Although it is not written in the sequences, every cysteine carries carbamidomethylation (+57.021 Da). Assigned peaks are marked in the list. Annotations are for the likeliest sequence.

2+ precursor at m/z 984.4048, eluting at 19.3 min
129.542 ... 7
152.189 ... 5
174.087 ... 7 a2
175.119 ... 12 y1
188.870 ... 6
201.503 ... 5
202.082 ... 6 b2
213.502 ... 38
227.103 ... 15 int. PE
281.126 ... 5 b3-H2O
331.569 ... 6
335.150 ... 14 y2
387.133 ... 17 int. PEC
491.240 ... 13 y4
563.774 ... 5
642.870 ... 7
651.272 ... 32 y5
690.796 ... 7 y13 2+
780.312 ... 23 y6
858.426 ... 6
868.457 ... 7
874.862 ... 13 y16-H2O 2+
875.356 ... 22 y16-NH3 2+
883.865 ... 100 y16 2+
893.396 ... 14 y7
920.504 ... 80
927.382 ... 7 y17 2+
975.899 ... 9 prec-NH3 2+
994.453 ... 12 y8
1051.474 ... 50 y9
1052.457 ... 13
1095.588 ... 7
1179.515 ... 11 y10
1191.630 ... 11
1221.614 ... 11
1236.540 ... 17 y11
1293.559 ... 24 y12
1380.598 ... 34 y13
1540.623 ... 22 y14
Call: NSPECSGGQGTLECGVCR
Confidence: near certain
Modified residues: only the fixed ones
Molecular formula: C74H122N26O31S3
Calculated monoisotopic mass: 1966.7931 Da
Mass error: +1.0 ppm
Matched intensity: 69%
Backbone bonds with an ion: 15 of 17
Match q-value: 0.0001
From protein: Integrin beta (itgb1b.2, Q19U09)
Residues: 458-475
Taxon: Danio rerio
Observed mass: 1966.795 Da

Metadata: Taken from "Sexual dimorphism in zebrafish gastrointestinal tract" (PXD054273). Biological source: Danio rerio. Sample details: material: gastrointestinal tract. Digestion of the proteins employed trypsin. Instrument and fragmentation method: Q Exactive HF, HCD.